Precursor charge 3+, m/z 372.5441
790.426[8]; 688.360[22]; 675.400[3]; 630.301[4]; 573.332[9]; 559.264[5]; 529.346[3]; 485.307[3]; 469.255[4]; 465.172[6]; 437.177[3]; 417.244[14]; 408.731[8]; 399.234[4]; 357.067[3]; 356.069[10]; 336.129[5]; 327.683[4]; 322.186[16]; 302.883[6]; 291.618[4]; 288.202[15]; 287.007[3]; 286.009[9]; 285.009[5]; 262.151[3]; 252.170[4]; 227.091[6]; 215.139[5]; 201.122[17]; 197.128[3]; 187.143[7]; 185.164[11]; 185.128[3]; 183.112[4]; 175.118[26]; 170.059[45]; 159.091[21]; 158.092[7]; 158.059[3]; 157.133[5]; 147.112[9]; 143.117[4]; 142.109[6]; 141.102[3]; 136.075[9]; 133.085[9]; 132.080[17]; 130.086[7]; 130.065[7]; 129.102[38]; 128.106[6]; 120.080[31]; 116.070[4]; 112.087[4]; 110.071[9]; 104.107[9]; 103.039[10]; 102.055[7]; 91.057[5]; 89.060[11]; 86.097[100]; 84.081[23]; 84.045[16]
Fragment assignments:
175.118	y(1)
288.202	y(2)
417.244	y(3)
573.332	y(5)
688.360	y(6)
408.731	y(7)²⁺
158.092	y(1)-NH3
399.234	y(3)-H2O
84.045	imm(E-H2O)
84.081	imm(K-NH3)
86.097	imm(L/I)
102.055	imm(E)
112.087	imm(R-NH3)
159.091	imm(W)
Peptide candidates: {"WLKDGVELR": "50%", "WLKDGVEIR": "50%"}
Neutral mass: 1114.610 Da

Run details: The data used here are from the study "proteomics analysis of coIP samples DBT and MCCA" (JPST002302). This one is from Mus musculus. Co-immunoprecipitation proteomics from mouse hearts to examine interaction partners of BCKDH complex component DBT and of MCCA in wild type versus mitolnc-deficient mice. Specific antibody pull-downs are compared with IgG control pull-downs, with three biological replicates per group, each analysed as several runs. Sample details: genotype: wild type; treatment: anti-MCCA antibody pull-down. Protease for the digest: trypsin. Acquisition: HCD on Q Exactive.